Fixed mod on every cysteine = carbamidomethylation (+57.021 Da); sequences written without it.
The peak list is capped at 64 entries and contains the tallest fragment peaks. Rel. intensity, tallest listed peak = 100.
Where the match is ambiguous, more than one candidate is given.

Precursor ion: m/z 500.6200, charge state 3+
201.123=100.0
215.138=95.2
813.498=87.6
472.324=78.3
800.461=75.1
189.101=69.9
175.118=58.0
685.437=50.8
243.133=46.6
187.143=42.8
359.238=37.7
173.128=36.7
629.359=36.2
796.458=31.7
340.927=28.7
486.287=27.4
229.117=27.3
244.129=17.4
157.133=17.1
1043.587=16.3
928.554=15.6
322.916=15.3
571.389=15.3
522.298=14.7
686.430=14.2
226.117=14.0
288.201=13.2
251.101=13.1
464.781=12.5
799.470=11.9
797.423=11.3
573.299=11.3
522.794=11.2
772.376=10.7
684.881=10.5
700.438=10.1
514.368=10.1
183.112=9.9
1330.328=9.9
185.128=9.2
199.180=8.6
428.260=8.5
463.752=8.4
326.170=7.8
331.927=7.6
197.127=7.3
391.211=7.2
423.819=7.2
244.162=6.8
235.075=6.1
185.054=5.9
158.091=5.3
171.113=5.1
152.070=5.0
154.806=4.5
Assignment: LETLDKN[Deamidated]NVLAIR (0.98)
Error: +1.8 ppm | Bond coverage: 10 of 12 | Protein: Olfactomedin-4 (OLFM4, Q6UX06) | Position in protein: 201-213 | Taxon: Homo sapiens | Measured neutral mass: 1498.838 Da | Order not fixed by the main ion series: L1-E2, T3-L4
Marked peaks: [(201.12, "int(LD-28)"), (215.14, "a2"), (472.32, "y4"), (800.46, "y7"), (175.12, "y1"), (685.44, "y6"), (243.13, "b2"), (359.24, "y3"), (629.36, "y11^2"), (229.12, "int(LD)"), (244.13, "int(DK)"), (157.13, "int(LA-28)"), (1043.59, "y9"), (928.55, "y8"), (571.39, "y5"), (522.30, "y9^2"), (288.20, "y2"), (464.78, "y8^2"), (684.88, "y12-18^2"), (185.13, "int(LA)"), (326.17, "b3-18"), (158.09, "y1-17")]

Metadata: Organism of origin: Homo sapiens. Conditions of this sample: material: monocyte culture supernatant (secretome); method: SDS-PAGE in-gel digest, nanoLC-MS/MS Q Exactive HCD, label-free. enzyme=trypsin. Fragmentation was done with HCD.